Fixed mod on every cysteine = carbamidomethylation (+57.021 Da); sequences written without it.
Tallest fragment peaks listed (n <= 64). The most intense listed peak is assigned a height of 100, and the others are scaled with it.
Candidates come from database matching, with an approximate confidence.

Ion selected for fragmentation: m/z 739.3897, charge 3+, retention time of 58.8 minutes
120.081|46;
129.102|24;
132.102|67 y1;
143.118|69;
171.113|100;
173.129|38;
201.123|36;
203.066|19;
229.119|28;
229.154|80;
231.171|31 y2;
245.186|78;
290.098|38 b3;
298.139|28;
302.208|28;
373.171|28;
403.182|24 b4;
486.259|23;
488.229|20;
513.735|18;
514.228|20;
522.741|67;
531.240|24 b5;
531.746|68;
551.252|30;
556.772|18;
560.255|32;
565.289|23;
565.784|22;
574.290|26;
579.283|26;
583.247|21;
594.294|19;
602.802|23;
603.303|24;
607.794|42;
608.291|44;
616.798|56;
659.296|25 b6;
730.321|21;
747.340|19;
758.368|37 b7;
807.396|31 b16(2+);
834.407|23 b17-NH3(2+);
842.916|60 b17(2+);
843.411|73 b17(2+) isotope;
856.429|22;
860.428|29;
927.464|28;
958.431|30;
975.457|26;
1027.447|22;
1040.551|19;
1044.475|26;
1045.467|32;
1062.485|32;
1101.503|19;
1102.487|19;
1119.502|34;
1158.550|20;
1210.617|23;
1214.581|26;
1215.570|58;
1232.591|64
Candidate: SSDLQQVGGASARIQDALSTVL
Match probability: 0.90
Lower-ranked matches: none found
PTMs: none; Theoretical neutral mass: 2215.1444 Da; Precursor error: +1.3 ppm; Matched intensity: 19%; Backbone bonds with an ion: 9 of 21; Species: Homo sapiens

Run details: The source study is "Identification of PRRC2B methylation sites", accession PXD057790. Taxonomy: Homo sapiens. Enzymatic digestion was performed using chymotrypsin. Which instrument and fragmentation? Q Exactive and HCD.